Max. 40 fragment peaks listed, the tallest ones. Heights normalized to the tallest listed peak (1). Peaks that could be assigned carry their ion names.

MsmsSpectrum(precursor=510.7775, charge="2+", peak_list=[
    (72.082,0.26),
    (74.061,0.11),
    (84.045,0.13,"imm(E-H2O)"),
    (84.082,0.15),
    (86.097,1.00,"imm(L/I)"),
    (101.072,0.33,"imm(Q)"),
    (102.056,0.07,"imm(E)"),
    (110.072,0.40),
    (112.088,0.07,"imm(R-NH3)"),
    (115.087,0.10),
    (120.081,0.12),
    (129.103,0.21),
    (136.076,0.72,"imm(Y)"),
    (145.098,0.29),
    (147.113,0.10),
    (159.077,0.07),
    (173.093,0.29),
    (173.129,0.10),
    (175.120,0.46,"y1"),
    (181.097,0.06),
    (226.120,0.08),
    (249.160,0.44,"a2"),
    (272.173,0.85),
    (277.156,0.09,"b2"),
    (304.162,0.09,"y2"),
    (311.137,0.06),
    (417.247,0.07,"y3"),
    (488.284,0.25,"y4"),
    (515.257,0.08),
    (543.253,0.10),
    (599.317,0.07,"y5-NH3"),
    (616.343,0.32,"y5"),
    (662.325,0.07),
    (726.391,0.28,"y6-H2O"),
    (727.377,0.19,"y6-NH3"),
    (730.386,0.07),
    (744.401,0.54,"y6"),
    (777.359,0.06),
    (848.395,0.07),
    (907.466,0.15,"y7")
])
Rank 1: LYQQAIER (very high)
Calculated mass: 1019.5400 Da | Backbone bonds with an ion: 7 of 7 | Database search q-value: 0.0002 | Protein's organism: Streptomyces rimosus | Residues whose order the peaks leave open: none

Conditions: Sample source (organism): Streptomyces rimosus subsp. rimosus. The proteins were cleaved with trypsin. Spectra were acquired on Q Exactive HF. Fragment peaks have been charge-reduced to 1+ wherever their charge could be determined.